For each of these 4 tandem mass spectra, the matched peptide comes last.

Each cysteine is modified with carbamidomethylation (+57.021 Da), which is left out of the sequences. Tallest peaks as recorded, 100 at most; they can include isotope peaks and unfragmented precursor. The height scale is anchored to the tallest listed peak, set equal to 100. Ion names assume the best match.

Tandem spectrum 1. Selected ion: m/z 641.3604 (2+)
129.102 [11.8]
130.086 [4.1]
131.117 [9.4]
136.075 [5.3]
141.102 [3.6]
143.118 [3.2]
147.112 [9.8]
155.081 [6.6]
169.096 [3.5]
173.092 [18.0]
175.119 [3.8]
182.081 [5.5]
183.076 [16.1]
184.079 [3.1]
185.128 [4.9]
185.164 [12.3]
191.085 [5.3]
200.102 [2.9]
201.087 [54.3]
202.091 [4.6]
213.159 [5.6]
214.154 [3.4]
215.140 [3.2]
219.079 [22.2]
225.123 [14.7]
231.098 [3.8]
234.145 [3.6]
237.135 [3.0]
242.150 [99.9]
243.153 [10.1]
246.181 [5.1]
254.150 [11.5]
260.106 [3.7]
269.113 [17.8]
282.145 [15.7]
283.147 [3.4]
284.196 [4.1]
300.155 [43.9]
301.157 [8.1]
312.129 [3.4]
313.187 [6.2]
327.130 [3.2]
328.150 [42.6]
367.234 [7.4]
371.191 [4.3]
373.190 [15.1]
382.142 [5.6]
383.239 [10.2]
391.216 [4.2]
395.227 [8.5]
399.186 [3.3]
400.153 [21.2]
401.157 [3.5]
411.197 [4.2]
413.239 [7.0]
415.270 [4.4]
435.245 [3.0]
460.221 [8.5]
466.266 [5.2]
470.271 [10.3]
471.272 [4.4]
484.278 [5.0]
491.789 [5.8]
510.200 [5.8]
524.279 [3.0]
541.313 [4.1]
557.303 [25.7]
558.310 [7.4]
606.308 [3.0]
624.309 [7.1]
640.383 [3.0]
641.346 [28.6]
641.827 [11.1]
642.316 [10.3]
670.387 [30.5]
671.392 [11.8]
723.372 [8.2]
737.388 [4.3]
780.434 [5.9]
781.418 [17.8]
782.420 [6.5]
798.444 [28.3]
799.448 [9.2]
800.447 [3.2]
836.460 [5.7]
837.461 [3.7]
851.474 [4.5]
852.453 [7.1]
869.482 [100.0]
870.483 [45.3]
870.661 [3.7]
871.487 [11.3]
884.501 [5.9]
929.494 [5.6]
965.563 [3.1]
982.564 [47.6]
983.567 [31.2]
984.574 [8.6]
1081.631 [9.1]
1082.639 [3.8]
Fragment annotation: y8 (869.482) | internal QI (242.150) | b2 (201.087) | y9 (982.564) | y8 13C (870.483) | b3 (300.155) | y9 13C (983.567) | y6 (670.387) | y7 (798.444) | y5 (557.303) | a2 (173.092) | y7-NH3 (781.418) | b2-H2O (183.076) | b3-H2O (282.145) | internal VI-CO (185.164) | y1-H2O (129.102) | y6 13C (671.392) | y8 13C2 (871.487) | y4 (470.271) | y3 (383.239) | internal QI 13C (243.153) | y1 (147.112) | y7 13C (799.448) | y10 (1081.631) | y9 13C2 (984.574) | b4-H2O (395.227) | b3 13C (301.157) | y5 13C (558.310) | y8-NH3 (852.453) | b4 (413.239) | y7-NH3 13C (782.420) | internal IAQ (313.187) | y7-H2O (780.434) | y9²⁺ (491.789) | internal VI (213.159) | b5-H2O (466.266) | y2 (246.181) | b5 (484.278) | internal IA (185.128) | b2 13C (202.091) | y8-H2O (851.474) | y4 13C (471.272) | y7-NH3²⁺ (391.216) | internal SSHV (411.197) | y1-NH3 (130.086) | internal AVI (284.196) | y10 13C (1082.639) | internal SSH (312.129) | internal QI-CO (214.154) | b3-H2O 13C (283.147) | y7 13C2 (800.447) | b2-H2O 13C (184.079) | y8²⁺ (435.245) | internal HV (237.135) | internal AQ (200.102)
Candidates, best first: {"EAVIAQISSHVK": "99%"}
Elemental formula: C56H96N16O18
Protein: Disintegrin and metalloproteinase domain-containing protein 10 (ADAM10, O14672)
Residues: 240-251

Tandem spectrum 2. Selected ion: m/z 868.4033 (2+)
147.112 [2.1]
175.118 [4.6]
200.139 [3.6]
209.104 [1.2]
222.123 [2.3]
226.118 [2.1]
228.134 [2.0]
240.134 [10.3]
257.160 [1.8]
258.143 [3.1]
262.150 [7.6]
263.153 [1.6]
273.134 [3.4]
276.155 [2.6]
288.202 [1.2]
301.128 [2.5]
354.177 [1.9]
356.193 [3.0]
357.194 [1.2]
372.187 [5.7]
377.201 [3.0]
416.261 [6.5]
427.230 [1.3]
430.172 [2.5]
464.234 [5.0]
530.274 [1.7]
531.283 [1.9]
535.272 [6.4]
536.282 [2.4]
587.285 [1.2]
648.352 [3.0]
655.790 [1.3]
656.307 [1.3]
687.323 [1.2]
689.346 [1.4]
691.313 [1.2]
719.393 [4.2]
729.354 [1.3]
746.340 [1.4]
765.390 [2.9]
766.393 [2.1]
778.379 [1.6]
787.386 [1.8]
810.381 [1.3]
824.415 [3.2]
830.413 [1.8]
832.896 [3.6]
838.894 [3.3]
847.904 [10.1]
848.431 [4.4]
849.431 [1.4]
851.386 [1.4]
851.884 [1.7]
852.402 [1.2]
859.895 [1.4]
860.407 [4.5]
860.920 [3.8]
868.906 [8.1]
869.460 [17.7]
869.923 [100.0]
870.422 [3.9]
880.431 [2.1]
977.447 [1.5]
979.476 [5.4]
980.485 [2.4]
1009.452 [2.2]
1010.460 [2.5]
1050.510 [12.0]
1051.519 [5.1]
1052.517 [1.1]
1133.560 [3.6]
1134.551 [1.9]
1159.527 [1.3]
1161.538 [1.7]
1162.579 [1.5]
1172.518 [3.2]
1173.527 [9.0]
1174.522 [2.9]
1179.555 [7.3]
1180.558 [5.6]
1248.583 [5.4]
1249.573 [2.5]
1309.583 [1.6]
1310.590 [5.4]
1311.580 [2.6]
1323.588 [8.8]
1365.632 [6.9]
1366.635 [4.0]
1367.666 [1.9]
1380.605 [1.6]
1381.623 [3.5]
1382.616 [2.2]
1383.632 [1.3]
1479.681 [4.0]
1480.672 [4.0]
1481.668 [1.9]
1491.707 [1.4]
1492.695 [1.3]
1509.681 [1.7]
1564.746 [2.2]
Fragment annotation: y2 (262.150) | y1 (175.118) | a2 (200.139) | y9 (1172.518) | b3 (356.193) | y6 (765.390) | y8 13C (1010.460) | y8 (1009.452) | y6 13C (766.393) | b2 (228.134) | y2 13C (263.153) | y11 (1380.605) | y10 (1309.583) | prec-NH3²⁺ (859.895) | y12-NH3²⁺ (746.340) | b4 (427.230) | b3 13C (357.194)
Candidates, best first: {"NLQAHYEDFLQDSR": "90%"}
Elemental formula: C75H110N22O26
Protein: Microtubule-actin cross-linking factor 1, isoforms 1/2/3/4/5 (MACF1, Q9UPN3)
Residues: 992-1005
Probably mixed in: EKNWEAMEALASTEK, 2+, precursor 868.91. Ions: y1 (147.112) | b2 (258.143) | y2 (276.155) | b3 (372.187) | y3 (377.201) | y4 (464.234) | y5 (535.272) | y6 (648.352) | y7 (719.393) | y8 (848.431) | y9 (979.476) | y10 (1050.510) | y11 (1179.555) | y12 (1365.632) | y13 (1479.681)

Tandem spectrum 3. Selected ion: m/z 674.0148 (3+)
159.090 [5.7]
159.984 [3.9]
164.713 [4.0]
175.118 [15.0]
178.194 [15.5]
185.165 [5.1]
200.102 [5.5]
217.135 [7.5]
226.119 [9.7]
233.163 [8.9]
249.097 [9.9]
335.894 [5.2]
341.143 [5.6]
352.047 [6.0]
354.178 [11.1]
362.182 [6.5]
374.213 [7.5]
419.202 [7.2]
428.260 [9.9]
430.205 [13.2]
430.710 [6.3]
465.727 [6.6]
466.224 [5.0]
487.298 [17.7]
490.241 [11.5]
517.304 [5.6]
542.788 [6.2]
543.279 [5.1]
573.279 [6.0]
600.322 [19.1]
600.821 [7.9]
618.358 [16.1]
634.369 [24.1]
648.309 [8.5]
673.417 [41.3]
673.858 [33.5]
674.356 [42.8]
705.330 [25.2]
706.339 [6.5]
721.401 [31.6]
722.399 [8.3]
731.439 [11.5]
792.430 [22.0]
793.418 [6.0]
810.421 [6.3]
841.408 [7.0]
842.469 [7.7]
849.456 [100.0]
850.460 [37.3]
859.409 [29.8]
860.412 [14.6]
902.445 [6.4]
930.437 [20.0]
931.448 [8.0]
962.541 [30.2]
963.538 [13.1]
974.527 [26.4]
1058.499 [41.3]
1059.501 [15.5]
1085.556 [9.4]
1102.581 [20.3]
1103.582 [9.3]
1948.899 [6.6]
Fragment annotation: y8 (849.456) | b12 (1058.499) | y8 13C (850.460) | y6 (721.401) | y9 (962.541) | b10 (859.409) | b8 (705.330) | y5 (634.369) | y7 (792.430) | b11 (930.437) | y4 (487.298) | b12 13C (1059.501) | y1 (175.118) | b10 13C (860.412) | b10²⁺ (430.205) | y9 13C (963.538) | b5 (490.241) | internal PGAQ (354.178) | b2 (249.097) | internal PGA (226.119) | b7 (648.309) | y6 13C (722.399) | b11 13C (931.448) | y3 (374.213) | b4 (419.202) | b10-H2O (841.408) | b11²⁺ (465.727) | b3 (362.182) | b8 13C (706.339) | a11 (902.445) | b10²⁺ 13C (430.710) | b6-H2O (573.279) | internal AQ (200.102)
Candidates, best first: {"(pyro)-QHLGATGGPGAQLGASFLQAR": "99%"}
Elemental formula: C88H138N28O27
Protein: Ceroid-lipofuscinosis neuronal protein 6 (CLN6, Q9NWW5)
Residues: 8-28

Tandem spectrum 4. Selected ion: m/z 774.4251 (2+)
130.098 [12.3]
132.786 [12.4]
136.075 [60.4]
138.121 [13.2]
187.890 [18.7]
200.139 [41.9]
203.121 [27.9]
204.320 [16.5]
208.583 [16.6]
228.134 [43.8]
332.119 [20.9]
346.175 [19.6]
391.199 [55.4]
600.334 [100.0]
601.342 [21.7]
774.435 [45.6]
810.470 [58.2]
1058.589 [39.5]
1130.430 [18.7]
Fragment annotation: y5 (600.334) | immonium Y (136.075) | y7 (810.470) | b3 (391.199) | b2 (228.134) | a2 (200.139) | y9 (1058.589) | y5 13C (601.342) | internal TFP (346.175)
Candidates, best first: {"NLYVTFPIPDLQK": "90%"}
Elemental formula: C74H114N16O20
Protein: Insulin-degrading enzyme (IDE, P14735)
Residues: 312-324

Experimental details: The specimen is from Homo sapiens. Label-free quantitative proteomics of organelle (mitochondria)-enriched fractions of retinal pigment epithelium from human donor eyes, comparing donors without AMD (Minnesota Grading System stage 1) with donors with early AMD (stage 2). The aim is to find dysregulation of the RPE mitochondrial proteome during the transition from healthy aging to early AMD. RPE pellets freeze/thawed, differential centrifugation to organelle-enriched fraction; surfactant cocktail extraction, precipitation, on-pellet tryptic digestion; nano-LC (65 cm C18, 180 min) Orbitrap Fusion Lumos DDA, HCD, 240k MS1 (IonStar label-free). Cleaved with trypsin. For these measurements the instrument was Orbitrap Fusion Lumos.